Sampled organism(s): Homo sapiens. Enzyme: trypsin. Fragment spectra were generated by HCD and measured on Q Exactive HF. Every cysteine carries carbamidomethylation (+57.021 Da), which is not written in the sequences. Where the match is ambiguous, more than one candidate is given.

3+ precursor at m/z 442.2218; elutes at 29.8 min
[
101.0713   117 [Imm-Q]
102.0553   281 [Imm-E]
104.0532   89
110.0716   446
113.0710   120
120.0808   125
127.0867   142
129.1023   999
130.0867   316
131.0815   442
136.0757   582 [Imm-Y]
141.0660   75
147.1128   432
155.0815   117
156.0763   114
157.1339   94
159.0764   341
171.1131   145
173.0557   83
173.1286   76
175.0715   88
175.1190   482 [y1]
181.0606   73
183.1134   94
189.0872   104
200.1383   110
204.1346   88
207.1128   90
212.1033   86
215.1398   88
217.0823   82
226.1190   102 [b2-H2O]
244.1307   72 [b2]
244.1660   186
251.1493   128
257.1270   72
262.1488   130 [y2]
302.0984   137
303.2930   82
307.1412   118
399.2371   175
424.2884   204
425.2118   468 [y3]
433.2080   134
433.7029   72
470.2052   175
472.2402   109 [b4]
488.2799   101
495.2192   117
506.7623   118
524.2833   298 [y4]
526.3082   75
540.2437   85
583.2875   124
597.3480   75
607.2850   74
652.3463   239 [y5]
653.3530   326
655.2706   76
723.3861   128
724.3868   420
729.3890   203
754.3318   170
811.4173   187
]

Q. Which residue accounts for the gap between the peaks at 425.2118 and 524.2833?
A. Taking the difference yields 99.0715, in agreement with valine (V), residue mass 99.0684.

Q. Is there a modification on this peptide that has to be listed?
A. The answer is no.

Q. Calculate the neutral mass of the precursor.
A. Applying (m/z − 1.00728) × 3 yields 1323.644 Da.

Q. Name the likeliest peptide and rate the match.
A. DKEVNSQVYSR
Confidence in the match: secure, 99%

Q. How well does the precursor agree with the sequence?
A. With a calculated m/z of 442.2212, the error comes to +1.3 ppm.